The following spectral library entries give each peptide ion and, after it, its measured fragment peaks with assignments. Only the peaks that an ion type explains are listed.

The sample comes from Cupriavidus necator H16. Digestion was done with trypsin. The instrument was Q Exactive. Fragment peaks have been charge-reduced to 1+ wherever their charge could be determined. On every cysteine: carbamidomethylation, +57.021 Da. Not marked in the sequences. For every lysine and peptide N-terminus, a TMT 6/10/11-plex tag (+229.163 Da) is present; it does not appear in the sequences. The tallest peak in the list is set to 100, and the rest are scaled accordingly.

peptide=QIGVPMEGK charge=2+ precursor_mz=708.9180
230.172 = 100.00 "intact tag"
376.278 = 31.78 "y1"
790.435 = 26.91 "y5"
358.231 = 16.76 "b1"
528.337 = 15.23 "b3"
627.405 = 13.85 "b4"
599.407 = 8.23 "a4"
433.299 = 7.76 "y2"
946.526 = 7.36 "y7"
330.236 = 7.28 "a1"
471.316 = 6.88 "b2"
562.342 = 3.40 "y3"
Probability correct: 0.99

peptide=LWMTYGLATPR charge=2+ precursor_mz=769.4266
230.171 = 100.00 "intact tag"
1537.839 = 50.55 "p"
136.076 = 48.01 "Y immonium"
343.256 = 21.95 "b1"
315.261 = 17.54 "a1"
175.120 = 17.24 "y1"
981.507 = 15.65 "b6"
1195.594 = 15.57 "y10"
255.146 = 14.37 "y2-NH3"
159.093 = 9.80 "W immonium"
529.336 = 7.62 "b2"
272.173 = 7.59 "y2"
1009.513 = 6.54 "y9"
660.371 = 6.38 "b3"
158.093 = 5.64 "y1-NH3"
878.473 = 5.24 "y8"
112.088 = 4.91 "R-NH3 immonium"
1165.626 = 4.05 "b8"
Probability correct: 0.99